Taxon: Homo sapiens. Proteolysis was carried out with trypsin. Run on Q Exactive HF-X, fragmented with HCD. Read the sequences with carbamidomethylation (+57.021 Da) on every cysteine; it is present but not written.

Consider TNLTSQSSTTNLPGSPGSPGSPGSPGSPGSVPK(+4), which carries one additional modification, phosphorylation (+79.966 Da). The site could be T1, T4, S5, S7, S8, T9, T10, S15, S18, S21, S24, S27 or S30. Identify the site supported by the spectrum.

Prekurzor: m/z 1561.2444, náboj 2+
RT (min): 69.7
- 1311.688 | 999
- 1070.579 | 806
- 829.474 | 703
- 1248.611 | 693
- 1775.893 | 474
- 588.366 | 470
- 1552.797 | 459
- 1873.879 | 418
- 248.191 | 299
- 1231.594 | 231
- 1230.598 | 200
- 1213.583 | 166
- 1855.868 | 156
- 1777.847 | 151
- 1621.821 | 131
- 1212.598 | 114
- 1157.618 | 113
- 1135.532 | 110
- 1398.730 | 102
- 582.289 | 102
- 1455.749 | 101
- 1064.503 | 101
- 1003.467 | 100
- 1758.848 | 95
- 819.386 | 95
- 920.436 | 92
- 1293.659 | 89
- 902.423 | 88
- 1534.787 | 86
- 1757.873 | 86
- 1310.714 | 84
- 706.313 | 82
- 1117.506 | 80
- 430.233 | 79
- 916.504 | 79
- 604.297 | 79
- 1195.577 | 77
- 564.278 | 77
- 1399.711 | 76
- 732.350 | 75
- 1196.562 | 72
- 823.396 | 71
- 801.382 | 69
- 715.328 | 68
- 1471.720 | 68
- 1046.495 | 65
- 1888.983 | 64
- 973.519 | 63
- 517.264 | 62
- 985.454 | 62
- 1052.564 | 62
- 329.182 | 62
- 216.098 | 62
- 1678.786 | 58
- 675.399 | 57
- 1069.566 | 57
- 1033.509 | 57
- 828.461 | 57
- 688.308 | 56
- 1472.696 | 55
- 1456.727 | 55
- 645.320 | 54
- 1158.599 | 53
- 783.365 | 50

Supporting ion data: y16 at 1398.730, y17 at 1455.749 and y18 at 1552.797. Fit: S15, not S18. There is a fit between b11 at 1135.532, b12 at 1248.611 and y21 at 1873.879 and S15, and none between b11 at 1135.532, b12 at 1248.611 and y21 at 1873.879 and T10. b11 at 1135.532, b12 at 1248.611 and y21 at 1873.879 will fit S15 but will not fit T9. The site is S15, and the peptide is written TNLTSQSSTTNLPGS(ph)PGSPGSPGSPGSPGSVPK(+4).

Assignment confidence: 99%
What each peak is:
ion	m/z
b2	216.10
y2	248.19
b3	329.18
b4	430.23
b5	517.26
y6	588.37
b6	645.32
y7	675.40
b7-NH3	715.33
b7	732.35
b8-H2O	801.38
b8	819.39
y9	829.47
b9-H2O	902.42
y10	916.50
b9	920.44
y11	973.52
y22-NH3++	985.45
b10-H2O	1003.47
y12-H2O	1052.56
y12	1070.58
b11-H2O	1117.51
b11	1135.53
y13	1157.62
y26++	1195.58
b12-H2O	1230.60
b12-NH3	1231.59
b12	1248.61
y15-H2O	1293.66
y15	1311.69
y16	1398.73
y17	1455.75
b15-H3PO4	1471.72
y18-H2O	1534.79
y18	1552.80
y19-H3PO4	1621.82
y21-H3PO4	1775.89
y21-H2O	1855.87
y21	1873.88
y22-H3PO4	1888.98